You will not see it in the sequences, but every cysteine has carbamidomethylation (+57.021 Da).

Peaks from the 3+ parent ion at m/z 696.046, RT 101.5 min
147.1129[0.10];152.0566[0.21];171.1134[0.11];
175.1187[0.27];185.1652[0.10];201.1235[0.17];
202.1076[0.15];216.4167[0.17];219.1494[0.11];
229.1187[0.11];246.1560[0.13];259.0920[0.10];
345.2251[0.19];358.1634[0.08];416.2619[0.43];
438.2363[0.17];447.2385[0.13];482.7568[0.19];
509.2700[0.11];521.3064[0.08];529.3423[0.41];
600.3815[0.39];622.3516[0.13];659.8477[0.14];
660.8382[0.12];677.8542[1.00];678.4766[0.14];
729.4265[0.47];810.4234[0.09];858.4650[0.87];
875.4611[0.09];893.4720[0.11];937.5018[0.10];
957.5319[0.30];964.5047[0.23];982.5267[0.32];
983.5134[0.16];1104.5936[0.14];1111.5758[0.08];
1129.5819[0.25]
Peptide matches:
* TPPNVLSTTAFVEEALAVAR (99%)
Modifications: none; Chemical formula: C93H152N24O30; Matched intensity: 63%; Bond coverage: 13 of 19; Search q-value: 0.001; Species: Ectocarpus siliculosus; Precursor neutral mass: 2085.116 Da
Fragment ions:
147.1129[0.10] unassigned;152.0566[0.21] unassigned;171.1134[0.11] a2;
175.1187[0.27] y1;185.1652[0.10] unassigned;201.1235[0.17] internal LS;
202.1076[0.15] unassigned;216.4167[0.17] unassigned;219.1494[0.11] unassigned;
229.1187[0.11] internal VE;246.1560[0.13] y2;259.0920[0.10] internal EE;
345.2251[0.19] y3;358.1634[0.08] unassigned;416.2619[0.43] y4;
438.2363[0.17] unassigned;447.2385[0.13] unassigned;482.7568[0.19] unassigned;
509.2700[0.11] b5;521.3064[0.08] internal PPNVL;529.3423[0.41] y5;
600.3815[0.39] y6;622.3516[0.13] b6;659.8477[0.14] unassigned;
660.8382[0.12] unassigned;677.8542[1.00] unassigned;678.4766[0.14] unassigned;
729.4265[0.47] y7;810.4234[0.09] b8;858.4650[0.87] y8;
875.4611[0.09] unassigned;893.4720[0.11] b9-H2O;937.5018[0.10] unassigned;
957.5319[0.30] y9;964.5047[0.23] b10-H2O;982.5267[0.32] b10;
983.5134[0.16] unassigned;1104.5936[0.14] y10;1111.5758[0.08] b11-H2O;
1129.5819[0.25] b11

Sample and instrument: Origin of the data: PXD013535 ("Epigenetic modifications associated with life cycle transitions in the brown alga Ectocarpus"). organism=Ectocarpus siliculosus. Experimental condition: strain: Ec32; material: histones from isolated nuclei; extract: acid-extracted histones, SDS-PAGE gel band, protease digest. Enzyme used for proteolysis: trypsin. Data were collected with HCD fragmentation on Q Exactive HF-X.